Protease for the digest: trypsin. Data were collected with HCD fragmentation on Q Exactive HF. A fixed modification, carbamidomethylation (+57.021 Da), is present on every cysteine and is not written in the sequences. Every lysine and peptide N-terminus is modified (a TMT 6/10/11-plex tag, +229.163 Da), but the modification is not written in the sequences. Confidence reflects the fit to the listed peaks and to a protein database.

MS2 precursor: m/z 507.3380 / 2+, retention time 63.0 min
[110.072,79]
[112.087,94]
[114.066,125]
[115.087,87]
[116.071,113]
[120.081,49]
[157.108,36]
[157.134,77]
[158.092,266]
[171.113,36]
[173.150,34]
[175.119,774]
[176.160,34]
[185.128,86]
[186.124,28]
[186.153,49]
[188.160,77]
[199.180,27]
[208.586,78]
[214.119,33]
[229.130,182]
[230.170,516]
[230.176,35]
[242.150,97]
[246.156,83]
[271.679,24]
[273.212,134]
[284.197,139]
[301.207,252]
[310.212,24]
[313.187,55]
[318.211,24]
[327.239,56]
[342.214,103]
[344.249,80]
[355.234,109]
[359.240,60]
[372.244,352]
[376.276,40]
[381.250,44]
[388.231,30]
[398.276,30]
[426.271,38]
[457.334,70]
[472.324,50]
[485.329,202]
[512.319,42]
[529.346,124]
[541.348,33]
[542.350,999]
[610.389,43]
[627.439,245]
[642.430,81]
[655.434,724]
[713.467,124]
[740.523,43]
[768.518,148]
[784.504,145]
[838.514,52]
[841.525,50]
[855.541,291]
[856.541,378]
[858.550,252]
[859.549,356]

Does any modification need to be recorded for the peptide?
No, nothing to report.

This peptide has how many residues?
The peptide has 8 residues.

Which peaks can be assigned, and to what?
175.119 → y1
246.156 → y2
359.240 → y3
472.324 → y4
529.346 → y5
642.430 → y6
713.467 → y7
301.207 → b1
372.244 → b2
485.329 → b3
542.350 → b4
655.434 → b5
768.518 → b6
157.108 → y1-H2O
158.092 → y1-NH3
229.130 → y2-NH3
342.214 → y3-NH3
512.319 → y5-NH3
273.212 → a1
344.249 → a2
457.334 → a3
627.439 → a5
740.523 → a6
157.134 → internal AI-CO
171.113 → internal IG
185.128 → internal AI
242.150 → internal AIG
284.197 → internal IGL
355.234 → internal AIGL
112.087 → imm(R-NH3)
230.170 → intact tag

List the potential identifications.
AAIGLLAR
How sure: 99%
Other candidates: none

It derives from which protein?
Adenine phosphoribosyltransferase (APRT, P07741), residues 41 to 48.

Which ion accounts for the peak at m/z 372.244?
The identity of the m/z 372.244 peak is b2: the first 2 residues (AA), charge 1+.

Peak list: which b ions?
b1, b2, b3, b4, b5 and b6.

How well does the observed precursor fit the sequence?
The error is +1.8 ppm, given a calculated m/z of 507.3371.